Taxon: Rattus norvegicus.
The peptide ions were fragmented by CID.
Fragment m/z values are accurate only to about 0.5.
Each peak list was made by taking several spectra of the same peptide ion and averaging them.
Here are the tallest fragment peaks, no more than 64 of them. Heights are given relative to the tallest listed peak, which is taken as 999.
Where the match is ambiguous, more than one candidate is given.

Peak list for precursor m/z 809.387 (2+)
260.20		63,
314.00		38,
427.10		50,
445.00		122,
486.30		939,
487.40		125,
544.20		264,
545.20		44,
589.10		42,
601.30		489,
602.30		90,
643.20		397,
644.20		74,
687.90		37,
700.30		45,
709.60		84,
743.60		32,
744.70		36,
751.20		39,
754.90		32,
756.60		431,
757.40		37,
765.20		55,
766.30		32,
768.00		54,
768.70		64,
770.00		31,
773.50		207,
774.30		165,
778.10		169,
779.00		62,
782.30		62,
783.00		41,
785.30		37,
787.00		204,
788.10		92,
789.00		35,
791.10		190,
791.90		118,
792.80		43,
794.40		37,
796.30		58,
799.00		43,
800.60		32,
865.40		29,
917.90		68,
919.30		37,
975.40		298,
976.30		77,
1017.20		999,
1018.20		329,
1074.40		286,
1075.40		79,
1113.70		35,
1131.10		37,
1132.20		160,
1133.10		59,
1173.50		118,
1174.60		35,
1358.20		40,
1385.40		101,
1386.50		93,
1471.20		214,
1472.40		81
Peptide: [Acetyl]-SDSLVVC[Carbamidomethyl]DVDPELK (99%)
PTMs: acetylation on the N-terminus and carbamidomethylation on C7 | Theoretical neutral mass: 1616.7604 Da | Matched intensity: 62% | Bonds covered: 8 of 13 | Species: Rattus norvegicus
Fragment annotation: b9 1017.20, y4 486.30, y5 601.30, b6 643.20, b9 isotope 1018.20, y8 975.40, y9 1074.40, b5 544.20, b10 1132.20, y4 isotope 487.40, b4 445.00, y10 1173.50, y5 isotope 602.30, y9 isotope 1075.40, y8 isotope 976.30, b6 isotope 644.20, y2 260.20, b10 isotope 1133.10, b4-H2O 427.10, y6 700.30, b5 isotope 545.20, b3-H2O 314.00, b7-H2O 785.30, y13^2+ 744.70, y10 isotope 1174.60